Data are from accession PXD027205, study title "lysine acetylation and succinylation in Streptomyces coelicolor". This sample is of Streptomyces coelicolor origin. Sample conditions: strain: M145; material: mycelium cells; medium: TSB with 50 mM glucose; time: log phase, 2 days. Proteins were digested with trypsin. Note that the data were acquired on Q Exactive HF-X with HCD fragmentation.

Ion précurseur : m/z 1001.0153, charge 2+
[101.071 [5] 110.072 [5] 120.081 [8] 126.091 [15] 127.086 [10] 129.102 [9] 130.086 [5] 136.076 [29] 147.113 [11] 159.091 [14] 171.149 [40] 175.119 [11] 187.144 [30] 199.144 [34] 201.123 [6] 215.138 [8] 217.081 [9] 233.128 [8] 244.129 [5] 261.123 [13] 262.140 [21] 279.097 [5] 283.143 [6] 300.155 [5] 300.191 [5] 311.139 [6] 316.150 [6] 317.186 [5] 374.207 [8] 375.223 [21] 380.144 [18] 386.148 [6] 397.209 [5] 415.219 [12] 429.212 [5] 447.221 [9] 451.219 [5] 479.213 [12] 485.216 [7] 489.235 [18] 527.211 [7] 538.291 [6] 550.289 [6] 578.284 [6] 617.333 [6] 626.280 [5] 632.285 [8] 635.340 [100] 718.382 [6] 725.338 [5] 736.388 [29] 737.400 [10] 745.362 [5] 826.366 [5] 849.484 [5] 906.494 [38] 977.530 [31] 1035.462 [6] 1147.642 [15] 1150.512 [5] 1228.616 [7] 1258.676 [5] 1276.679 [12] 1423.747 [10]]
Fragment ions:
  147.113 y1 +K
  262.140 y2 +D
  375.223 y3 +L
  538.291 y4 +Y
  635.340 y5 +P
  736.388 y6 +T
  906.494 y8 +GL
  977.530 y9 +A
  1147.642 y10 +K(+42.01)
  1276.679 y11 +E
  1423.747 y12 +F
  199.144 b2 +VV
  300.191 b3 +T
  415.219 b4 +D
  578.284 b5 +Y
  129.102 y1-H2O
  130.086 y1-NH3
  244.129 y2-H2O
  617.333 y5-H2O
  718.382 y6-H2O
  1258.676 y11-H2O
  397.209 b4-H2O
  171.149 a2
  550.289 a5
  187.144 int LT-CO
  201.123 int VT
  215.138 int LT
  217.081 int TD
  233.128 int PY-CO
  261.123 int PY
  279.097 int DY
  283.143 int YF-CO
  300.155 int EK(+42.01)
  311.139 int YF
  316.150 int VTD
  374.207 int PYL
  380.144 int TDY
  429.212 int FEK(+42.01)-H2O
  447.221 int FEK(+42.01)
  479.213 int VTDY
  489.235 int PYLD
  527.211 int TDYF
  120.081 immonium F
  126.091 immonium K(ac)-NH3
  136.076 immonium Y
Interpretation: VVTDYFEK(+42.01)AGLTPYLDK
ID confidence: very high, 99%
Mods: acetylation on K8; Monoisotopic mass: 2000.0143 Da; Mass error: +0.9 ppm; Explained intensity: 84%; Backbone bonds with an ion: 14 of 16; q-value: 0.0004; Residues whose order the peaks leave open: G10-L11